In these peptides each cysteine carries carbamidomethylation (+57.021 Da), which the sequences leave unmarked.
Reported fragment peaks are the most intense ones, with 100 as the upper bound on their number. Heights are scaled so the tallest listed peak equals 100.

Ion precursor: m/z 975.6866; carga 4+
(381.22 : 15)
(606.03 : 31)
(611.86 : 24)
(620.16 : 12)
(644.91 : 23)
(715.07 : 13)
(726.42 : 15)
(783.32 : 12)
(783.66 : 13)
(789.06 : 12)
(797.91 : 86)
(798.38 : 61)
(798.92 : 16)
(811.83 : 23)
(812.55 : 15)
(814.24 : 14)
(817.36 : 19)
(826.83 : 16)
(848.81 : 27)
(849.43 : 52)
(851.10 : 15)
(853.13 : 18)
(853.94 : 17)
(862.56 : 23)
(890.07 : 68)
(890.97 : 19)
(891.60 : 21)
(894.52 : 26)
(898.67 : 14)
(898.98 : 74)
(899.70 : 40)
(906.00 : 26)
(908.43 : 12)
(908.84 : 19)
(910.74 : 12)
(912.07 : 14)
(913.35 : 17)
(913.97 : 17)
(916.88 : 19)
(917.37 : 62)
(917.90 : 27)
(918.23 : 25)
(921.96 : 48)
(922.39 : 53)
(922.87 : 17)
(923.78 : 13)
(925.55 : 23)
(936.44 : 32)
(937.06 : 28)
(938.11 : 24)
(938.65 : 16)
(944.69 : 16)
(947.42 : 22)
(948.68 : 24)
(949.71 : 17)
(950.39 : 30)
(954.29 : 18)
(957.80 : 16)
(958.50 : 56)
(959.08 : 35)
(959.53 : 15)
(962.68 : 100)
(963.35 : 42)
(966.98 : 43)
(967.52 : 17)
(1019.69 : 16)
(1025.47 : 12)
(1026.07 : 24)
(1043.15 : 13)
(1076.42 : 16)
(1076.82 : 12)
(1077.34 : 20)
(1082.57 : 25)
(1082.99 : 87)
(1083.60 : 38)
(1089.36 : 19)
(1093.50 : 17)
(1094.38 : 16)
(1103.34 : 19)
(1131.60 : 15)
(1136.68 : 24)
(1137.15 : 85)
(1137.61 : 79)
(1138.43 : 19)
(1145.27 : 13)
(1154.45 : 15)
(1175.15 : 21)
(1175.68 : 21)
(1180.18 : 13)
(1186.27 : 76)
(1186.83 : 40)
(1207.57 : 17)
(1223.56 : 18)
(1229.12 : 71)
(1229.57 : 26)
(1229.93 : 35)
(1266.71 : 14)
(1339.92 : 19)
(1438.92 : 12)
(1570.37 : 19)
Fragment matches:
1154.45  y9
797.91  y14²⁺
644.91  y17³⁺ +VHT
1089.36  y19²⁺ +NM
783.66  y21³⁺ +NG
898.98  y25³⁺
936.44  y26³⁺ +L
1137.15  y31³⁺
1186.27  y32³⁺ +F
1093.50  b9
862.56  b16²⁺
1103.34  b20²⁺
1570.37  b29²⁺
726.42  b13²⁺ or y19³⁺
1025.47  b19-H2O²⁺ or y28³⁺
1076.42  b9-NH3 or b30³⁺
Assignment: NTEFYGDEHLGSTTNGNMVHTPATGNYDDSLETRR (confidence 0.99)
Formula: C162H243N49O62S; Precursor mass error: +2.2 ppm; Share of listed intensity explained: 20%; Precursor neutral mass: 3898.717 Da

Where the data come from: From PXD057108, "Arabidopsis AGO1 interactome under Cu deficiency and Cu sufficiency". Taxon: Arabidopsis thaliana. Recorded for this sample: strain: Col-0; material: seedlings; time: 12 days growth; extract: Strep-Tactin affinity purification of TST-AGO1 complexes. Proteins were subjected to digestion with trypsin. Mass spectrometer: Orbitrap Fusion. Fragmentation method: CID. Low-resolution MS/MS; allow 0.5 m/z on fragment masses.